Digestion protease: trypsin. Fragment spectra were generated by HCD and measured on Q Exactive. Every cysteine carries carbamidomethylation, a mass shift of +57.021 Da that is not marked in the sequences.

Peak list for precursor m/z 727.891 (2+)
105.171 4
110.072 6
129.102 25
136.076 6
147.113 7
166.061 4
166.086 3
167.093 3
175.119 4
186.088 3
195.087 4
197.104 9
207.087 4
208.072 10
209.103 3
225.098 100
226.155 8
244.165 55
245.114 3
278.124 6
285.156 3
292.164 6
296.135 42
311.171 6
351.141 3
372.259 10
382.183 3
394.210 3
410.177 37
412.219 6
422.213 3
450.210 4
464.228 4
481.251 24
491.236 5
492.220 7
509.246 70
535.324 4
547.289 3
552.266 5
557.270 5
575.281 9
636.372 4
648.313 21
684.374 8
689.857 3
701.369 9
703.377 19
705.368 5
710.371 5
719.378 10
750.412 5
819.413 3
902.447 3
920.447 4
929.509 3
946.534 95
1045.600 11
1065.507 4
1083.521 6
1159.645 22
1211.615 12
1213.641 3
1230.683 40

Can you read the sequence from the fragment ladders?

Precursor at m/z 727.891 and 2+, hence neutral mass 1453.767 Da.

From a start of water plus a proton (19.018), the y ions read from the C-terminal end:
y1 147.113: +128.095 = K
y2 244.165: +97.052 = P
y3 372.259: +128.094 = K
y4 535.324: +163.065 = Y
y5 636.372: +101.048 = T
y6 750.412: +114.040 = N
y8 946.534: +196.122 = a mass that would fit P + V
y9 1045.600: +99.066 = V
y10 1159.645: +114.045 = N
y11 1230.683: +71.038 = A
Subtract the last y ion from the whole peptide (MH+): 224.09 = a mass that would fit H + S

b ladder, read from the N-terminal end, beginning with a proton (1.007):
b2 225.098: +224.091 = a mass that would fit H + S
b3 296.135: +71.037 = A
b4 410.177: +114.042 = N
b5 509.246: +99.069 = V
b7 705.368: +196.122 = a mass that would fit P + V
b8 819.413: +114.045 = N
b10 1083.521: +264.108 = a mass that would fit T + Y
b11 1211.615: +128.094 = K
Between the last b ion and the whole peptide (MH+ - H2O): 225.15 = a mass that would fit K + P

Combined: <gap 224.091>ANV<gap 196.122>NTYKPK. These steps give only the mass of each gap.

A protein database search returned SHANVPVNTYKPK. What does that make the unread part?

SH weighs 224.091, for the gap of 224.091.
PV weighs 196.121, for the gap of 196.122.
Its calculated mass is 1453.768 Da, and the precursor gives 1453.767.

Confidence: high, 99%
Peak assignments: 110.072 [Imm-H] | 129.102 [y1-H2O] | 136.076 [Imm-Y] | 147.113 [y1] | 186.088 [internal-AN] | 197.104 [a2] | 207.087 [b2-H2O] | 209.103 [internal-HA] | 225.098 [b2] | 226.155 [y2-H2O] | 244.165 [y2] | 278.124 [b3-H2O] | 285.156 [internal-ANV] | 292.164 [internal-YK] | 296.135 [b3] | 311.171 [internal-NVP] | 372.259 [y3] | 382.183 [a4] | 410.177 [b4] | 412.219 [internal-PVNT] | 422.213 [internal-HANV] | 481.251 [a5] | 491.236 [b5-H2O] | 492.220 [b5-NH3] | 509.246 [b5] | 535.324 [y4] | 575.281 [internal-PVNTY] | 636.372 [y5] | 684.374 [y12^2] | 703.377 [internal-PVNTYK] | 705.368 [b7] | 719.378 [parent-NH3^2] | 750.412 [y6] | 819.413 [b8] | 902.447 [b9-H2O] | 929.509 [y8-NH3] | 946.534 [y8] | 1045.600 [y9] | 1065.507 [b10-H2O] | 1083.521 [b10] | 1159.645 [y10] | 1211.615 [b11] | 1230.683 [y11]